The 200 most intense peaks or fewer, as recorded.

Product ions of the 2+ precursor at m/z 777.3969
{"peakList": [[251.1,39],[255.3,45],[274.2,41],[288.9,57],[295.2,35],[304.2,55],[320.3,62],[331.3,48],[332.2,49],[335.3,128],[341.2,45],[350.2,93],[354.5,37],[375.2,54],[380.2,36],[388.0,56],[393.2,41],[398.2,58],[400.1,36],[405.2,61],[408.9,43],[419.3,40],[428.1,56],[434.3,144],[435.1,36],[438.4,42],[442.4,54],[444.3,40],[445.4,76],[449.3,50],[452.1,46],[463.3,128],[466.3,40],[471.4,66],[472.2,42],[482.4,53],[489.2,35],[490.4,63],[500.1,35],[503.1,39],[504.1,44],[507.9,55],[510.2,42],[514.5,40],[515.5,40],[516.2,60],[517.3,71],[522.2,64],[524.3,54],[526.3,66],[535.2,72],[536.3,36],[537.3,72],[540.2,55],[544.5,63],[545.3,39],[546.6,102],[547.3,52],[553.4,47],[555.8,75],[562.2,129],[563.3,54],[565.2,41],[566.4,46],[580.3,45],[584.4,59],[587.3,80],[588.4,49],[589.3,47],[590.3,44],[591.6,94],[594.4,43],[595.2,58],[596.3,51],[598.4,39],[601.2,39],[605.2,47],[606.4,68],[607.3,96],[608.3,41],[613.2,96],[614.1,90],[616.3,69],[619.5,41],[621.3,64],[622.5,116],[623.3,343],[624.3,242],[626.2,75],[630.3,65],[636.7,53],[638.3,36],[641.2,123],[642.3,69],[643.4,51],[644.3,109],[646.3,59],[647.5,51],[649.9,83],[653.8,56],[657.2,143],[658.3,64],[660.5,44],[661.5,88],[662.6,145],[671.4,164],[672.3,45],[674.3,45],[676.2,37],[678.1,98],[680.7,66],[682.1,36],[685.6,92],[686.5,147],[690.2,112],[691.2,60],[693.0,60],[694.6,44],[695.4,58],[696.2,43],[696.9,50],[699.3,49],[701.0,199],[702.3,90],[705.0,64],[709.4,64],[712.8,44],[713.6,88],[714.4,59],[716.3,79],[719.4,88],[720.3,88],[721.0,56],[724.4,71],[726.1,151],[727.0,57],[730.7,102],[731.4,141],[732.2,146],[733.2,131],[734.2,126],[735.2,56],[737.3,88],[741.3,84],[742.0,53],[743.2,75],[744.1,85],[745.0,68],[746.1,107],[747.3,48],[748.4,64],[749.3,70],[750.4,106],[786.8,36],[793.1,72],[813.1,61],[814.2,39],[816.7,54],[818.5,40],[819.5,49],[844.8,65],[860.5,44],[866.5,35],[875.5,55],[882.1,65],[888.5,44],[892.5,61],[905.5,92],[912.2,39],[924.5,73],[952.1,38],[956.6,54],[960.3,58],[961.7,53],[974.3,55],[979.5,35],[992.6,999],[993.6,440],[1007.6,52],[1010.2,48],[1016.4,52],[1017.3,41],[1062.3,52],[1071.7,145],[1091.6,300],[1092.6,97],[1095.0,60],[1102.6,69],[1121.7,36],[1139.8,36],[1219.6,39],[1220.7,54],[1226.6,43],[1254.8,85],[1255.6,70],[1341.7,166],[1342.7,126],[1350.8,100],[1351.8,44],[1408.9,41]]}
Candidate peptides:
#1 LVSYVSQDDIVMGK (99%)
Chemical formula: C68H112N16O23S; Monoisotopic mass: 1552.7807 Da; Error: -0.9 ppm; Cleavages seen: 10 of 13; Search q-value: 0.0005; Protein: ABC transporter (TCDM_03086, V5BPQ0); Organism: Trypanosoma cruzi; Order not fixed by the main ion series: L1-V2, Q7-D8, G13-K14
Ions assigned: 335.3 (y(3) +MGK); 434.3 (y(4) +V); 547.3 (y(5) +I); 905.5 (y(8) +QDD); 992.6 (y(9) +S); 1091.6 (y(10) +V); 546.6 (y(10) 2+); 1254.8 (y(11) +Y); 1341.7 (y(12) +S); 671.4 (y(12) 2+); 463.3 (b(4)); 562.2 (b(5) +V); 892.5 (b(8) +SQD); 1007.6 (b(9) +D); 1219.6 (b(11) +IV); 1350.8 (b(12) +M); 888.5 (y(8)-NH3); 445.4 (b(4)-H2O); 875.5 (b(8)-NH3); 1102.6 (b(10)-H2O); 662.6 (y(6) or y(12)-H2O 2+); 563.3 (b(5) iso1); 993.6 (y(9) iso1); 1092.6 (y(10) iso1); 1255.6 (y(11) iso1); 1342.7 (y(12) iso1); 1351.8 (b(12) iso1)

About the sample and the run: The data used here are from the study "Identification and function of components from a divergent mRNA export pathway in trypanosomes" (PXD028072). This one is from Trypanosoma cruzi Dm28c. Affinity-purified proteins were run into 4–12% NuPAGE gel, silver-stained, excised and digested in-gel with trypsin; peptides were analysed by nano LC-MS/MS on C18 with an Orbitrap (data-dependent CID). Sample details: strain: Dm28c; genotype: wild type. Digestion protease: trypsin. Acquired on LTQ Orbitrap XL ETD. Fragment masses are of low resolution, good to about 0.5 m/z.